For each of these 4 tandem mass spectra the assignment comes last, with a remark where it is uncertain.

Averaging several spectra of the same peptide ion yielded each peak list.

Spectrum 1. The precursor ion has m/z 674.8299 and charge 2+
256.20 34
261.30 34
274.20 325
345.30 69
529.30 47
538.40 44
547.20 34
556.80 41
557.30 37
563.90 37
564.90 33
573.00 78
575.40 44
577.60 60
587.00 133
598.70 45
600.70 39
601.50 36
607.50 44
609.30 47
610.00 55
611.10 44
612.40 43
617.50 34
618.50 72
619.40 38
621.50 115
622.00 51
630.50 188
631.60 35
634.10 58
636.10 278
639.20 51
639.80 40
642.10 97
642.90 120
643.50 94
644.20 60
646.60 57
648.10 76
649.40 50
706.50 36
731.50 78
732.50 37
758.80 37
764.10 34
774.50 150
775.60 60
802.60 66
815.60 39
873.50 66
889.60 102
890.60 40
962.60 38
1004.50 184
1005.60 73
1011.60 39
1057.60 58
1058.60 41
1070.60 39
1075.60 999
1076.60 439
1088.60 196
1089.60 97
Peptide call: IM[Oxidation]SQVRASDAPSA
Estimated confidence: secure, 99%
Modifications: oxidation on M2
Chemical formula: C54H93N17O21S
Explained intensity: 63%
Residues the ladder does not order: I1-M2, S3-Q4
Matched peaks:
256.20 34 y3-H2O
261.30 34 b2
274.20 325 y3
345.30 69 y4
529.30 47 y6-H2O
538.40 44 none
547.20 34 none
556.80 41 none
557.30 37 b5-H2O
563.90 37 none
564.90 33 none
573.00 78 none
575.40 44 b5
577.60 60 none
587.00 133 b11^2
598.70 45 none
600.70 39 none
601.50 36 none
607.50 44 none
609.30 47 none
610.00 55 none
611.10 44 none
612.40 43 none
617.50 34 none
618.50 72 none
619.40 38 none
621.50 115 b12-H2O^2
622.00 51 none
630.50 188 b12^2
631.60 35 none
634.10 58 none
636.10 278 none
639.20 51 none
639.80 40 none
642.10 97 none
642.90 120 none
643.50 94 none
644.20 60 none
646.60 57 none
648.10 76 none
649.40 50 none
706.50 36 none
731.50 78 b6
732.50 37 b6+i
758.80 37 none
764.10 34 none
774.50 150 y8
775.60 60 y8+i
802.60 66 b7
815.60 39 none
873.50 66 y9
889.60 102 b8
890.60 40 b8+i
962.60 38 none
1004.50 184 b9
1005.60 73 b9+i
1011.60 39 none
1057.60 58 b10-H2O
1058.60 41 none
1070.60 39 y11-H2O
1075.60 999 b10
1076.60 439 b10+i
1088.60 196 y11
1089.60 97 y11+i

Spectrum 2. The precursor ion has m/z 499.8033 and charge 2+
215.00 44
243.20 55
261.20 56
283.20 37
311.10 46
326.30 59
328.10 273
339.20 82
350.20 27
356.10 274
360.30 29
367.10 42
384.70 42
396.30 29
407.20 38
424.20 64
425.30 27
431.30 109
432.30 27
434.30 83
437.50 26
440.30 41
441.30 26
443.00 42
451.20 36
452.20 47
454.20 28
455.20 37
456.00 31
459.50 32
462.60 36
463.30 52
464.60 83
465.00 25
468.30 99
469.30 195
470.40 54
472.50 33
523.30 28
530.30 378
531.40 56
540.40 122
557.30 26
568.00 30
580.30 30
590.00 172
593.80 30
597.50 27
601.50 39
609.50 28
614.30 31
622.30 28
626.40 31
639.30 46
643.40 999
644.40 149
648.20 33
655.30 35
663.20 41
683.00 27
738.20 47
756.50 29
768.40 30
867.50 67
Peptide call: KINIATPNK
Estimated confidence: favoured, 80%
Other contenders: KNIIATPNK (outside chance, 5%)
Matched peaks for the leading candidate:
215.00 44 none
243.20 55 y2-H2O
261.20 56 y2
283.20 37 none
311.10 46 none
326.30 59 none
328.10 273 a3
339.20 82 b3-NH3
350.20 27 none
356.10 274 b3
360.30 29 none
367.10 42 none
384.70 42 none
396.30 29 none
407.20 38 none
424.20 64 none
425.30 27 none
431.30 109 none
432.30 27 none
434.30 83 none
437.50 26 none
440.30 41 none
441.30 26 none
443.00 42 none
451.20 36 none
452.20 47 none
454.20 28 none
455.20 37 none
456.00 31 none
459.50 32 none
462.60 36 none
463.30 52 none
464.60 83 none
465.00 25 none
468.30 99 none
469.30 195 b4
470.40 54 b4+i
472.50 33 none
523.30 28 b5-NH3
530.30 378 y5
531.40 56 y5+i
540.40 122 b5
557.30 26 none
568.00 30 none
580.30 30 none
590.00 172 none
593.80 30 none
597.50 27 none
601.50 39 none
609.50 28 none
614.30 31 none
622.30 28 none
626.40 31 y6-NH3
639.30 46 none
643.40 999 y6
644.40 149 y6+i
648.20 33 none
655.30 35 none
663.20 41 none
683.00 27 none
738.20 47 none
756.50 29 none
768.40 30 none
867.50 67 none

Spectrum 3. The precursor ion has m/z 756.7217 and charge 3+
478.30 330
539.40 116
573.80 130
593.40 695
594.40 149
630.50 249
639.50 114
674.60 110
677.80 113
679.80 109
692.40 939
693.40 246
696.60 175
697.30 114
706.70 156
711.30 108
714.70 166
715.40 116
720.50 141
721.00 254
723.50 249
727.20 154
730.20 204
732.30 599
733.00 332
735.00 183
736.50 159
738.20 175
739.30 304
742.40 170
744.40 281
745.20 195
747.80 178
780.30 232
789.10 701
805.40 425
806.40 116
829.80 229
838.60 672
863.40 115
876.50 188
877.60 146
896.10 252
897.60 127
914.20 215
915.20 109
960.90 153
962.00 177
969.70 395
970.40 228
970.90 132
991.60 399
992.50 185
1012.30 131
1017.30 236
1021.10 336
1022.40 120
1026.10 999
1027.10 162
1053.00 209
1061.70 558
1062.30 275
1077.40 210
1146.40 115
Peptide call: NLTSQNQGAYSLDALVDFLAK
Estimated confidence: secure, 99%
Modifications: none
Chemical formula: C100H158N26O34
Explained intensity: 55%
Residues the ladder does not order: N1-L2, S4-A9, S11-L12
Matched peaks:
478.30 330 y4
539.40 116 b10^2
573.80 130 none
593.40 695 y5
594.40 149 y5+i
630.50 249 none
639.50 114 b12^2
674.60 110 none
677.80 113 y12^2
679.80 109 none
692.40 939 y6
693.40 246 y6+i
696.60 175 none
697.30 114 none
706.70 156 none
711.30 108 none
714.70 166 none
715.40 116 none
720.50 141 none
721.00 254 none
723.50 249 none
727.20 154 none
730.20 204 none
732.30 599 b14^2
733.00 332 none
735.00 183 none
736.50 159 none
738.20 175 none
739.30 304 none
742.40 170 none
744.40 281 none
745.20 195 none
747.80 178 none
780.30 232 none
789.10 701 b15^2
805.40 425 y7
806.40 116 y7+i
829.80 229 none
838.60 672 b16^2
863.40 115 none
876.50 188 y8
877.60 146 none
896.10 252 b17^2
897.60 127 none
914.20 215 none
915.20 109 none
960.90 153 none
962.00 177 none
969.70 395 b18^2
970.40 228 y18^2
970.90 132 none
991.60 399 y9
992.50 185 y9+i
1012.30 131 none
1017.30 236 none
1021.10 336 y19^2
1022.40 120 none
1026.10 999 b19^2
1027.10 162 none
1053.00 209 none
1061.70 558 b20^2
1062.30 275 none
1077.40 210 b10
1146.40 115 none

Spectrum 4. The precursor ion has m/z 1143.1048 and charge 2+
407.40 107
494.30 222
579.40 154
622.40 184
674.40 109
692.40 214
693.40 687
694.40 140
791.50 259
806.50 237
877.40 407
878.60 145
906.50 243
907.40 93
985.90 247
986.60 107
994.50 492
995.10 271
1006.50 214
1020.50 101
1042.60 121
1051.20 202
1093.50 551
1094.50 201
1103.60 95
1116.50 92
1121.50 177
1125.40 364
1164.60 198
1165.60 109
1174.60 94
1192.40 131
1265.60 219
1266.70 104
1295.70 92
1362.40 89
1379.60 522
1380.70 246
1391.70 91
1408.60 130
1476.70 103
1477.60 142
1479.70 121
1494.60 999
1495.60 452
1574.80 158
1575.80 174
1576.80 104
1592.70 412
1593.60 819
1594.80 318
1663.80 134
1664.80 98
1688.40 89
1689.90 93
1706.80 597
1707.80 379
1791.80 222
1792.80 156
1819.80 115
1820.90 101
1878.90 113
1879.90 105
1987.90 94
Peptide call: SPLPAILVDNTASEAIAQSYPK
Estimated confidence: secure, 99%
Modifications: none
Chemical formula: C102H165N25O34
Explained intensity: 85%
Residues the ladder does not order: S1-P2, P4-A5, Y20-K22
Matched peaks:
407.40 107 none
494.30 222 y4
579.40 154 b6
622.40 184 y5
674.40 109 b7-H2O
692.40 214 b7
693.40 687 y6
694.40 140 y6+i
791.50 259 b8
806.50 237 y7
877.40 407 y8
878.60 145 y8+i
906.50 243 b9
907.40 93 b9+i
985.90 247 none
986.60 107 none
994.50 492 y19^2
995.10 271 none
1006.50 214 y9
1020.50 101 b10
1042.60 121 none
1051.20 202 y20^2
1093.50 551 y10
1094.50 201 y10+i
1103.60 95 b11-H2O
1116.50 92 none
1121.50 177 b11
1125.40 364 none
1164.60 198 y11
1165.60 109 y11+i
1174.60 94 b12-H2O
1192.40 131 none
1265.60 219 y12
1266.70 104 y12+i
1295.70 92 none
1362.40 89 none
1379.60 522 y13
1380.70 246 y13+i
1391.70 91 b14-NH3
1408.60 130 b14
1476.70 103 y14-H2O
1477.60 142 y14-NH3
1479.70 121 b15
1494.60 999 y14
1495.60 452 y14+i
1574.80 158 b16-H2O
1575.80 174 b16-NH3
1576.80 104 b16-NH3+i
1592.70 412 b16
1593.60 819 y15
1594.80 318 none
1663.80 134 b17
1664.80 98 b17+i
1688.40 89 none
1689.90 93 none
1706.80 597 y16
1707.80 379 y16+i
1791.80 222 b18
1792.80 156 b18+i
1819.80 115 y17
1820.90 101 y17+i
1878.90 113 b19
1879.90 105 b19+i
1987.90 94 y19

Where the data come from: Biological source: Schizosaccharomyces pombe. The data were collected using CID fragmentation. Fragment m/z values are accurate only to about 0.5.